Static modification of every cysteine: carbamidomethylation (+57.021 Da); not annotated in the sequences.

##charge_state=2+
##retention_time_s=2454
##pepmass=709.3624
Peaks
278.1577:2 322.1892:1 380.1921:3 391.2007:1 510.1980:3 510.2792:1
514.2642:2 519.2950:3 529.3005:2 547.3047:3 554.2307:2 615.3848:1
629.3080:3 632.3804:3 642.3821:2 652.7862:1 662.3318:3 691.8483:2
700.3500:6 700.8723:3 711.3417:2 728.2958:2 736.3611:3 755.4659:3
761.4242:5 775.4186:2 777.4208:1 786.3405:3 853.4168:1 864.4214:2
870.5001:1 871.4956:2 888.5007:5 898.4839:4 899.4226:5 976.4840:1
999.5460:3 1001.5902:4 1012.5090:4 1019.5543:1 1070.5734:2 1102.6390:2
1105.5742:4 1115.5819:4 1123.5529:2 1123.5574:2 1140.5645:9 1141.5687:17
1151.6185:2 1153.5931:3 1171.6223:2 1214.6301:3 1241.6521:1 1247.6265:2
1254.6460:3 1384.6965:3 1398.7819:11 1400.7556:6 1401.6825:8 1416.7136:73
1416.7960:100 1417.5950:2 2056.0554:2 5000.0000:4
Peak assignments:
- y2 +MK, 278.1577
- y4 +LQ, 519.2950
- y5 +L, 632.3804
- y6 +E, 761.4242
- y7 +H, 898.4839
- y8++ +E, 514.2642
- y9 +N, 1141.5687
- y10 +I, 1254.6460
- b3 +YIN, 391.2007
- b6 +EHE, 786.3405
- b7 +L, 899.4226
- b8 +L, 1012.5090
- b9 +Q, 1140.5645
- y9-H2O, 1123.5574
- b9-NH3, 1123.5529
- prec-H2O++, 700.3500
Sequence: YINEHELLQMK, 99%
Modified residues: none; Calculated mass: 1416.7071 Da; Mass error: +2.2 ppm; Measured neutral mass: 1416.710 Da; Residues the ladder does not order: M10-K11

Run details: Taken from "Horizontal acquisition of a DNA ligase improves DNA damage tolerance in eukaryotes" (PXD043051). Species sampled: Adineta vaga. Sample conditions: material: whole animal soluble protein extract. The digest was prepared with trypsin. Measurements were performed with timsTOF Pro as the instrument.